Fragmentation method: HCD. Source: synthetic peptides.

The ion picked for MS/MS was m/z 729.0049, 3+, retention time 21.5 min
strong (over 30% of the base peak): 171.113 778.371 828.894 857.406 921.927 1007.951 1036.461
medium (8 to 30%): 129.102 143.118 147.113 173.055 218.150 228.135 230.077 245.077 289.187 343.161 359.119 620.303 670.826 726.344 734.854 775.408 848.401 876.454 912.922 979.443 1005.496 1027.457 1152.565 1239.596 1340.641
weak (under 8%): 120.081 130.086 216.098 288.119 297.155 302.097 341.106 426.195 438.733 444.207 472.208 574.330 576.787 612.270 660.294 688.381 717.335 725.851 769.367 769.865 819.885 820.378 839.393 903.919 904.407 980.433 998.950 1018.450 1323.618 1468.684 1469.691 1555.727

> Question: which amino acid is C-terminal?
K, that is, lysine.

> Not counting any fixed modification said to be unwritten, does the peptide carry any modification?
No modification to report.

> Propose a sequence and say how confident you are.
LGGDEGTSQTSFETSNREAAK (confident)

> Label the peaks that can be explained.
  120.081 imm. F
  129.102 y1-H2O
  130.086 y1-NH3
  143.118 a2
  147.113 y1
  171.113 b2
  173.055 int. GD
  216.098 int. SQ
  218.150 y2
  228.135 b3
  230.077 int. GGD
  245.077 int. DE
  288.119 int. EGT
  289.187 y3
  302.097 int. GDE
  343.161 b4
  359.119 int. GGDE
  438.733 y8++
  444.207 a5
  472.208 b5
  574.330 y5
  576.787 y10++
  620.303 y11++
  670.826 y12++
  688.381 y6
  725.851 y13-H2O++
  726.344 y13-NH3++
  734.854 y13++
  769.367 y14-H2O++
  769.865 y14-NH3++
  775.408 y7
  778.371 y14++
  819.885 y15-H2O++
  820.378 y15-NH3++
  828.894 y15++
  848.401 y16-H2O++
  857.406 y16++
  876.454 y8
  912.922 y17-H2O++
  921.927 y17++
  979.443 y18++
  998.950 y19-H2O++
  1005.496 y9
  1007.951 y19++
  1027.457 y20-H2O++
  1036.461 y20++
  1152.565 y10
  1239.596 y11
  1323.618 y12-NH3
  1340.641 y12
  1555.727 y14

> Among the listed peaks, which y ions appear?
y1, y2, y3, y5, y6, y7, y8, y9, y10, y11, y12, y13, y14, y15, y16, y17, y18, y19 and y20.

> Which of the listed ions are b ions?
b2, b3, b4 and b5.